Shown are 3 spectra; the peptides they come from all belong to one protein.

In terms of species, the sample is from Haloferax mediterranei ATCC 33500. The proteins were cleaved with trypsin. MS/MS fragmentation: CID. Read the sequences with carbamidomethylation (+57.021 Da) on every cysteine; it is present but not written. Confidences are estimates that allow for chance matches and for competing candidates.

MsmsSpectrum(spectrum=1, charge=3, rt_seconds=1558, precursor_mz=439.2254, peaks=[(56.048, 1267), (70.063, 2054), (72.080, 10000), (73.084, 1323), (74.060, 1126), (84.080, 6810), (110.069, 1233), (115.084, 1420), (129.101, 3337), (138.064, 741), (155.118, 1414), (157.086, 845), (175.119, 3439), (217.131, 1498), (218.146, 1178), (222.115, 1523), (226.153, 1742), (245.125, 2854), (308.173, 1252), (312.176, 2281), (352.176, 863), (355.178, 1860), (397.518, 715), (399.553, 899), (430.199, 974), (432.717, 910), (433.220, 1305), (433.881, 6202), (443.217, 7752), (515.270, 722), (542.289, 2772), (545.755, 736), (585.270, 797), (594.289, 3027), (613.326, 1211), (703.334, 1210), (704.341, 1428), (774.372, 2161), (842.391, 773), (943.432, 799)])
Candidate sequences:
1. KPFTGGDAVMHR, firm, 99%
Fragment annotation: 175.119 is y1 | 312.176 is y2 | 443.217 is y3 | 222.115 is y3++ | 542.289 is y4 | 613.326 is y5 | 842.391 is y8 | 943.432 is y9 | 545.755 is y10++ | 594.289 is y11++ | 226.153 is b2 | 703.334 is b7 | 352.176 is b7++ | 774.372 is b8 | 585.270 is y11-H2O++ | 433.220 is parent-H2O+++ | 70.063 is imm(P) | 72.080 is imm(V) | 74.060 is imm(T) | 84.080 is imm(K-NH3) | 110.069 is imm(H) | 73.084 is imm(V) iso1

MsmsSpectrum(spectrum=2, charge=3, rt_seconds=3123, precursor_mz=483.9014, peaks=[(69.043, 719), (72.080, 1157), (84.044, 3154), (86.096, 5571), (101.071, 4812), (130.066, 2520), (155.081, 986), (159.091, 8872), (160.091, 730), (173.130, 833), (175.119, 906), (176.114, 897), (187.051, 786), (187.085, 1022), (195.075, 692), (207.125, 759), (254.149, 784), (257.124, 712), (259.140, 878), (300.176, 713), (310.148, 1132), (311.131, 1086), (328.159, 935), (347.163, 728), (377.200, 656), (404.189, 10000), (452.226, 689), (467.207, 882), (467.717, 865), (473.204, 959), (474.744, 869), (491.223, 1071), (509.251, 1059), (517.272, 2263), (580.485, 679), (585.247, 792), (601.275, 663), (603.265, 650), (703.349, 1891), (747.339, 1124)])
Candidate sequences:
1. QAQYQQWLGGDR, firm, 99%
Fragment annotation: 175.119 is y1 | 347.163 is y3 | 404.189 is y4 | 517.272 is y5 | 259.140 is y5++ | 703.349 is y6 | 328.159 is b3 | 491.223 is b4 | 747.339 is b6 | 310.148 is b3-H2O | 311.131 is b3-NH3 | 601.275 is b5-H2O | 101.071 is a1 | 257.124 is int QQ | 84.044 is imm(Q-NH3) | 86.096 is imm(L/I) | 159.091 is imm(W)

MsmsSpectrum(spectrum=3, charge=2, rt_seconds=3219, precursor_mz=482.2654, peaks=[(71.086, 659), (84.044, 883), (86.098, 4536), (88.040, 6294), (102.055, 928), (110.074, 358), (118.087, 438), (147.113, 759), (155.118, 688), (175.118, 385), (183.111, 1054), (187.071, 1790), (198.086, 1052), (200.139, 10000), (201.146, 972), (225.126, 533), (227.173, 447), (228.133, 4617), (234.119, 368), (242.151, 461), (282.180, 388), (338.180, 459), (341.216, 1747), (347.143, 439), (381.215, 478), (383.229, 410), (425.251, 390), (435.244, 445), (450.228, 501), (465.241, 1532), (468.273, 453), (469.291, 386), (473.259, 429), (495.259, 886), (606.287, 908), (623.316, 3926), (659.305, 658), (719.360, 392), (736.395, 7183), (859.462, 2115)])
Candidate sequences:
1. NLLQNFSK, firm, 99%
Fragment annotation: 147.113 is y1 | 381.215 is y3 | 495.259 is y4 | 623.316 is y5 | 736.395 is y6 | 425.251 is y7++ | 228.133 is b2 | 341.216 is b3 | 606.287 is y5-NH3 | 719.360 is y6-NH3 | 200.139 is a2 | 473.259 is parent-H2O++ | 242.151 is int LQ | 84.044 is imm(Q-NH3) | 86.098 is imm(L/I)

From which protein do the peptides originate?
Extracellular solute-binding protein (rbsB-2, I3R826).

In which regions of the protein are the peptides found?
QAQYQQWLGGDR (109-120), NLLQNFSK (140-147), KPFTGGDAVMHR (326-337).

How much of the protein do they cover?
They cover 6% of the protein, 32 of its 511 residues.